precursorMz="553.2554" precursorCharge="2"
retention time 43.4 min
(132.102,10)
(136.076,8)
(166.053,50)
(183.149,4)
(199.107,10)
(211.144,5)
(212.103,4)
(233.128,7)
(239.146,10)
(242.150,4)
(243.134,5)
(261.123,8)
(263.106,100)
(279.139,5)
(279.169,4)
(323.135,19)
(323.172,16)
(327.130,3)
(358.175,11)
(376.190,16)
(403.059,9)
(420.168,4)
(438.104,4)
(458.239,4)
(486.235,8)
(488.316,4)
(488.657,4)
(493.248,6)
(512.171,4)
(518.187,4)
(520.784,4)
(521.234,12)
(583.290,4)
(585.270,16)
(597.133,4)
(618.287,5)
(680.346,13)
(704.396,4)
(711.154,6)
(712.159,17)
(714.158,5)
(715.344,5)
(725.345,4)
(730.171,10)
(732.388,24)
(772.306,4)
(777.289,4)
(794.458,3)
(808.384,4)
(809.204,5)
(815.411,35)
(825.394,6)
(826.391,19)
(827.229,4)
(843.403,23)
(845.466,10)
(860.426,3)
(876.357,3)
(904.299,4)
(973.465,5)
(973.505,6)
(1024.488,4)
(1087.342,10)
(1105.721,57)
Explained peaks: 166.053: y1, 263.106: y2, 585.270: y5, 261.123: b2, 358.175: b3, 521.234: b4, 618.287: b5, 715.344: b6, 843.403: b7, 199.107: y2-CH4SO, 825.394: b7-H2O, 233.128: a2, 815.411: a7, 323.172: internal PPQ, 486.235: internal YPPQ, 583.290: internal PYPPQ, 136.076: Y immonium
Candidate: YPPYPPQPM[Oxidation] (very strong)
Mods: oxidation on M9
Chemical formula: C53H72N10O14S
From protein: Cysteine-rich and transmembrane domain-containing protein 1 (CYSTM1, Q9H1C7)
Species: Homo sapiens

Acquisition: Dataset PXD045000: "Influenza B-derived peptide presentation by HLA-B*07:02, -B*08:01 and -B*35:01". The sample originates from Homo sapiens. Recorded for this sample: strain: C1R.B*07:02; material: B-lymphoblastoid cells; genotype: transfected with HLA-B*07:02; treatment: uninfected; extract: HLA class I peptides immunopurified with W6/32 antibody; fraction: pool 4. Digestion enzyme: none used. Instrument for these spectra: Q Exactive.